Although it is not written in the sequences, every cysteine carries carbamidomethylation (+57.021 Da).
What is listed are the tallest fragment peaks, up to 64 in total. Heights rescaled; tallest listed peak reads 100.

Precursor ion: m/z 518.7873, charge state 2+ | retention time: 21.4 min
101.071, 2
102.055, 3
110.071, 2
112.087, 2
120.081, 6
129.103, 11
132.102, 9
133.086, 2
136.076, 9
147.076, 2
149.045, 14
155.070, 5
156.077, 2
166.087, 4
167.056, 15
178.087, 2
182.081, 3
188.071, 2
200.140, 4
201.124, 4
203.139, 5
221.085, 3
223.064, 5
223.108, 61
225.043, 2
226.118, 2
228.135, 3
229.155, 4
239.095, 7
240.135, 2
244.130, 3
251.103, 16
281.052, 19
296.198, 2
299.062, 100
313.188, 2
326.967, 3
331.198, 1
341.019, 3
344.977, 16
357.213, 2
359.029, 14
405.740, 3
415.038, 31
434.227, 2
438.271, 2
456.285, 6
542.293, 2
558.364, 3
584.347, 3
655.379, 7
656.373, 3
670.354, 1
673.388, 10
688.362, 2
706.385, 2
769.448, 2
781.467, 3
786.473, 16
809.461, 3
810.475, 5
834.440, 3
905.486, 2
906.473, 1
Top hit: SYLDKVQAL
Conf.: 0.99
Modified residues: none
Molecular formula: C47H77N11O15
Bonds covered: 6 of 8
Protein match: Keratin, type I cytoskeletal 9 (KRT9, P35527)
Protein's organism: Homo sapiens
Precursor neutral mass: 1035.560 Da
Cleavage: one end was not made by the enzyme
Fragment assignments: 101.071 -> imm(Q); 132.102 -> y1; 136.076 -> imm(Y); 203.139 -> y2; 223.108 -> a2; 251.103 -> b2; 313.188 -> y3-H2O; 331.198 -> y3; 357.213 -> internal LDK; 456.285 -> internal LDKV; 558.364 -> y5; 655.379 -> y6-H2O; 673.388 -> y6; 688.362 -> b6-H2O; 706.385 -> b6; 769.448 -> y7-NH3; 786.473 -> y7; 834.440 -> b7

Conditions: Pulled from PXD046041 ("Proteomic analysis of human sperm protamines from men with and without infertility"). This sample is of Homo sapiens origin. Sample details: material: sperm; extract: acid-extracted protamines, gel bands of protamine 1 and 2. Enzyme: chymotrypsin. Note that the instrument was Orbitrap Fusion Lumos.